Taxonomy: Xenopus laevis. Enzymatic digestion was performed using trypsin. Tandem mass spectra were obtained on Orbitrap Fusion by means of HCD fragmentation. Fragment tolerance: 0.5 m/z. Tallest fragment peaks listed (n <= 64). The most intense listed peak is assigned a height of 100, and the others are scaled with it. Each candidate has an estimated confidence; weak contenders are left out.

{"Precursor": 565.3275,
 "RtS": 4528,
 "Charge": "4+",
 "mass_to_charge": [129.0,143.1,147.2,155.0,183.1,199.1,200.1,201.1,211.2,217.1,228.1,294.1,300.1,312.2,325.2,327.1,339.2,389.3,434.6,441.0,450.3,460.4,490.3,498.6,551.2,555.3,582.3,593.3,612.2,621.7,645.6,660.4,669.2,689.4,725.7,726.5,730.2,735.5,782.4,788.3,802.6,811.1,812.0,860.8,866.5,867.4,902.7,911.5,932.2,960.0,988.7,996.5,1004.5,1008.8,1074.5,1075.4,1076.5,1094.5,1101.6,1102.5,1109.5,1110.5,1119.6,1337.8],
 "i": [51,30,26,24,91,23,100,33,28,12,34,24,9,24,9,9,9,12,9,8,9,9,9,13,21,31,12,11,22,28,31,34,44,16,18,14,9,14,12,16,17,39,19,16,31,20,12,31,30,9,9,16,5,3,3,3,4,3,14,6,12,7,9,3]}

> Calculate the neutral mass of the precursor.
The expression (m/z − 1.00728) × 4 evaluates to 2257.281 Da.

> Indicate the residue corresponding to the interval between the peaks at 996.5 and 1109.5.
That is a gap of 113.0, so it matches leucine or isoleucine (L/I) (residue mass 113.1).

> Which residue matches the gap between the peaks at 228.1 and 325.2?
Gap 97.1: proline (P), residue mass 97.1.

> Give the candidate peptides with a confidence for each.
1. NLPLTVGNLNLLEHEVLNKK - 0.99

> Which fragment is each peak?
a2	200.1
y1-H2O	129.0
y11^2+	669.2
y14^2+	811.1
b2	228.1
y16^2+	911.5
y17^3+	645.6
y9^2+	555.3
y1	147.2
y10^2+	612.2
y12^2+	725.7
y15^2+	860.8
y8	996.5
y3	389.3
y9	1109.5
y13^2+	782.4
y7^2+	434.6
b3	325.2
y9 iso1	1110.5

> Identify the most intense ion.
The peak at m/z 200.1 comes from a2, that is, the first 2 residues (NL), charge 1+, minus CO.

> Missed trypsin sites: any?
The count is 1, after K19.

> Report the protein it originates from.
DNA polymerase alpha subunit B (XELAEV_18022123mg, A0A974D4I5), residues 129 to 148 (not unique: other genes encoding it, 1).

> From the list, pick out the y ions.
y1, y3, y7, y8, y9, y10, y11, y12, y13, y14, y15, y16 and y17.